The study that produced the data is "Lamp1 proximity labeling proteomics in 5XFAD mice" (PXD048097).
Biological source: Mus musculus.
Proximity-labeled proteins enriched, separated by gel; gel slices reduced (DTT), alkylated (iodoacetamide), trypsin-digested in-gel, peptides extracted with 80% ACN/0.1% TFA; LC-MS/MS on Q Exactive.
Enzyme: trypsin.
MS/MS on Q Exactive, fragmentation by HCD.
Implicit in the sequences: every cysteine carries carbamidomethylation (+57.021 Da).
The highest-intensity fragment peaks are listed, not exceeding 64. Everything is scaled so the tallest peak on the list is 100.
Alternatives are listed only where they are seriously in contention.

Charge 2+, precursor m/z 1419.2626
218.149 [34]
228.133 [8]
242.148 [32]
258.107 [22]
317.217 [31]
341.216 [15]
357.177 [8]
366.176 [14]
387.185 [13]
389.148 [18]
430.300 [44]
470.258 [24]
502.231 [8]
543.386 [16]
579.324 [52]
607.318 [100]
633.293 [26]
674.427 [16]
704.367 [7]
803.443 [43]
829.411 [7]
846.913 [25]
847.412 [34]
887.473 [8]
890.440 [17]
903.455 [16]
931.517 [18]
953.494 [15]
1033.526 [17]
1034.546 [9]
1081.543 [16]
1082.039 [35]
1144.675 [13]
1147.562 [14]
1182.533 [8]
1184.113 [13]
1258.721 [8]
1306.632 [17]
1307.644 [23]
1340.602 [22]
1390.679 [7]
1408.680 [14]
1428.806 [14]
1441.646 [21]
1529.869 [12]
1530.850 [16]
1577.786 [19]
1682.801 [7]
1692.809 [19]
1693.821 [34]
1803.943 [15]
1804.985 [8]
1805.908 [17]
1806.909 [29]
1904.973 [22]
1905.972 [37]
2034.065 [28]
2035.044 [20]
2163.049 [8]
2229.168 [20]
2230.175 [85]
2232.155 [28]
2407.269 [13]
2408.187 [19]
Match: LQVEHPVTECITGLDLVQEMILVAK as its M+2 isotope
Confidence: highly likely
Lower-ranked matches: LQVEHPVTECITGLDLVQ(+0.98)EMILVAK as its M+1 isotope, less likely
Either deamidation, or the instrument picked a heavier isotope.
Modifications: only the fixed ones
Formula: C125H211N31O39S2
Monoisotopic mass: 2834.4922 Da
Explained intensity: 75%
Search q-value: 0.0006
Measured neutral mass: 2836.511 Da (M+2 peak)
Order taken from the database: L1-Q2, T8-E9, C10-I11, G13-L14, Q18-E19, A24-K25
Assignments (first sequence):
218.15 → y2
228.13 → int. QV
242.15 → b2
258.11 → int. QE
317.22 → y3
341.22 → b3
357.18 → int. QVE
366.18 → int. VEH
387.19 → int. TGLD
389.15 → int. QEM
430.30 → y4
470.26 → b4
502.23 → int. QEMI
543.39 → y5
579.32 → a5
607.32 → b5
674.43 → y6
704.37 → b6
803.44 → b7
846.91 → b15++
847.41 → b15++ 13C
887.47 → b8-NH3
903.46 → b16++
931.52 → y8
1033.53 → b9
1081.54 → b19++
1082.04 → b19++ 13C
1258.72 → y11
1306.63 → b11
1307.64 → b11 13C
1390.68 → b12-NH3
1428.81 → y13
1529.87 → y14
1577.79 → b14
1692.81 → b15
1693.82 → b15 13C
1805.91 → b16
1806.91 → b16 13C
1904.97 → b17
1905.97 → b17 13C
2229.17 → y20
2230.18 → y20 13C